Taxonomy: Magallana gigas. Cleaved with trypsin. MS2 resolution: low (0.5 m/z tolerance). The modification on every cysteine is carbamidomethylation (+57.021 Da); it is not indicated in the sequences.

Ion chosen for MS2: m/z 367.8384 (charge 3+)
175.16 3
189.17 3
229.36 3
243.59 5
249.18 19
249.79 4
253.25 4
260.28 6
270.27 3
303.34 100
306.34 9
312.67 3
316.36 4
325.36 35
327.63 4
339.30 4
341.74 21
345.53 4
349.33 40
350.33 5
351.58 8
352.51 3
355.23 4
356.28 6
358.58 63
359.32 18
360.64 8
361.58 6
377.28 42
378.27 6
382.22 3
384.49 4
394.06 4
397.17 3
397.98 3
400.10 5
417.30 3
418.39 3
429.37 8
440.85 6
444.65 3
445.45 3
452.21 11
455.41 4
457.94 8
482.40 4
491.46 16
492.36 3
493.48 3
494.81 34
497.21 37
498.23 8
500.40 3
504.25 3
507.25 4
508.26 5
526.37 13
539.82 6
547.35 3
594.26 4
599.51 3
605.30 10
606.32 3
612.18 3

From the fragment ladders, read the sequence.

Converting the precursor at m/z 367.8384 (3+) to neutral mass gives 1100.493 Da.

y ladder from the C-terminus, baseline water + proton = 19.018:
y1 175.16: +156.14 = R
y2 306.34: +131.18 = M
y3 377.28: +70.94 = A
y4 508.26: +130.98 = M
y5 605.30: +97.04 = P
Final y -> MH+: 496.20 = a stretch that the mass alone does not identify

b ladder, starting at 1.007 for a proton, read from the N-terminus:
b ion 382.22: +381.21 = a stretch that the mass alone does not identify
b ion 497.21: +114.99 = D
b ion 594.26: +97.05 = P

Partial sequence: (381.21 Da)DPMAMR.

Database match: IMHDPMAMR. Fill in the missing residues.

IMH weighs 381.183, for the gap of 381.21.
Its calculated mass is 1100.493 Da, and the precursor gives 1100.493.

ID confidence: 99%
Labelled peaks:
m/z 303.34: y5(2+)
m/z 377.28: y3
m/z 497.21: b4
m/z 494.81: y8(2+)
m/z 249.18: b4(2+)
m/z 359.32: y3-H2O
m/z 605.30: y5
m/z 306.34: y2
m/z 360.64: y6(2+)
m/z 498.23: b4 iso1
m/z 378.27: y3 iso1
m/z 508.26: y4
m/z 594.26: b5
m/z 382.22: b3
m/z 175.16: y1
m/z 606.32: y5 iso1